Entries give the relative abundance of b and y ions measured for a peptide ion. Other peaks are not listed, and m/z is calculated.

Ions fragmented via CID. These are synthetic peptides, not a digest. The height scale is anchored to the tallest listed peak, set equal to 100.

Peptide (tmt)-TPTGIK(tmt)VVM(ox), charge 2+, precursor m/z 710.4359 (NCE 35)
331.218  30 [b1]
361.228  11 [y4++]
529.318  19 [b3]
545.331  7 [y8++]
578.379  33 [b7++]
586.340  2 [b4]
627.913  100 [b8++]
699.424  2 [b5]
721.448  4 [y4]
891.553  4 [y6]
1089.654  41 [y8]

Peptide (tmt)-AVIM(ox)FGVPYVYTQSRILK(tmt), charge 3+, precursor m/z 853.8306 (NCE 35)
376.276  25 [y1]
400.276  50 [b2]
489.360  25 [y2]
513.360  25 [b3]
660.395  25 [b4]
798.969  100 [y11++]
877.014  50 [y13++]
950.548  75 [y14++]
963.553  50 [b7]
1080.608  25 [y16++]
1130.142  25 [y17++]

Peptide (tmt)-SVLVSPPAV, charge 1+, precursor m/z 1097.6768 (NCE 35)
317.202  2 [b1]
383.229  6 [y4]
416.271  11 [b2]
529.355  28 [b3]
628.423  53 [b4]
715.455  100 [b5]
812.508  3 [b6]
980.598  11 [b8]

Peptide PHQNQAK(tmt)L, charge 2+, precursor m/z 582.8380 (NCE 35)
235.119  55 [b2]
344.731  4 [y4++]
363.178  17 [b3]
465.782  11 [y6++]
477.220  6 [b4]
489.360  20 [y2]
517.291  81 [b7++]
534.312  100 [y7++]
560.397  57 [y3]
605.279  11 [b5]
676.316  12 [b6]
688.456  9 [y4]
802.498  44 [y5]
930.557  69 [y6]

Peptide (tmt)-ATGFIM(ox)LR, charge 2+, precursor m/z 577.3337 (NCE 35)
175.119  15 [y1]
274.665  6 [y4++]
288.203  14 [y2]
301.207  31 [b1]
376.710  4 [y6++]
402.255  31 [b2]
435.238  4 [y3]
459.276  14 [b3]
548.323  13 [y4]
606.345  49 [b4]
695.391  4 [y5]
719.429  100 [b5]
752.412  22 [y6]
853.460  48 [y7]
866.464  68 [b6]
979.548  31 [b7]

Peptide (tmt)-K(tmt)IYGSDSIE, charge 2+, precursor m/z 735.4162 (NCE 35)
460.802  4 [b4++]
504.318  6 [b5++]
561.832  100 [b6++]
587.428  8 [b1]
605.348  59 [b7++]
607.257  2 [y6]
661.890  39 [b8++]
700.512  6 [b2]
770.320  1 [y7]
863.576  5 [b3]
883.404  1 [y8]
920.597  1 [b4]
1007.629  1 [b5]
1122.656  3 [b6]
1209.688  4 [b7]

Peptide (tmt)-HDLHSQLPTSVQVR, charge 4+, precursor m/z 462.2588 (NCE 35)
175.119  2 [y1]
201.627  1 [y3++]
251.161  2 [y4++]
274.187  5 [y2]
294.677  1 [y5++]
345.201  3 [y6++]
354.196  2 [b7+++]
366.703  2 [b4++]
367.229  3 [b1]
386.547  2 [b8+++]
393.727  3 [y7++]
402.246  22 [y3]
410.219  1 [b5++]
417.898  2 [y11+++]
420.230  8 [b9+++]
449.240  8 [b10+++]
450.269  100 [y8++]
474.248  5 [b6++]
482.256  37 [b2]
501.314  7 [y4]
514.298  1 [y9++]
524.949  3 [b12+++]
530.790  19 [b7++]
557.972  3 [b13+++]
579.317  4 [b8++]
588.346  4 [y5]
595.340  3 [b3]
629.841  4 [b9++]
673.357  5 [b10++]

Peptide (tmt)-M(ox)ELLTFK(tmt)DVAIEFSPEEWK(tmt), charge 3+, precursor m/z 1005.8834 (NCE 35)
376.276  17 [y1]
562.355  25 [y2]
691.398  25 [y3]
726.912  75 [b8++]
776.446  25 [b9++]
811.965  42 [b10++]
820.440  8 [y4]
868.507  58 [b11++]
917.493  100 [y5]
933.028  83 [b12++]
1018.559  58 [y13++]
1050.079  67 [b14++]
1092.093  8 [y14++]
1142.617  17 [y15++]
1151.593  50 [y7]
1199.159  8 [y16++]
1227.648  25 [b17++]
1255.701  8 [y17++]
1280.636  50 [y8]
1320.222  25 [y18++]
1393.720  42 [y9]
1464.757  25 [y10]
1563.826  33 [y11]

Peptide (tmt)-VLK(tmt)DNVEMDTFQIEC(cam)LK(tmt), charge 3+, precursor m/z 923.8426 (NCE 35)
329.239  4 [b1]
376.276  30 [y1]
400.294  3 [b3++]
446.262  3 [y5++]
457.807  39 [b4++]
489.360  20 [y2]
510.291  2 [y6++]
514.829  14 [b5++]
564.363  15 [b6++]
628.884  26 [b7++]
649.390  31 [y3]
691.863  4 [y9++]
694.405  10 [b8++]
751.918  100 [b9++]
757.383  7 [y10++]
778.433  52 [y4]
799.581  4 [b3]
802.442  26 [b10++]
821.905  2 [y11++]
871.439  10 [y12++]
875.976  26 [b11++]
891.517  95 [y5]
928.460  1 [y13++]
940.005  67 [b12++]
985.974  4 [y14++]
996.547  27 [b13++]
1019.576  24 [y6]
1028.651  5 [b5]
1061.069  46 [b14++]
1127.719  10 [b6]
1141.084  14 [b15++]
1164.603  1 [y15++]
1166.644  15 [y7]
1197.626  17 [b16++]
1221.145  7 [y16++]
1256.761  4 [b7]
1267.692  33 [y8]
1382.719  7 [y9]
1387.802  2 [b8]
1502.829  4 [b9]
1513.759  10 [y10]
1642.802  3 [y11]
1741.870  1 [y12]
1750.945  3 [b11]
1855.913  8 [y13]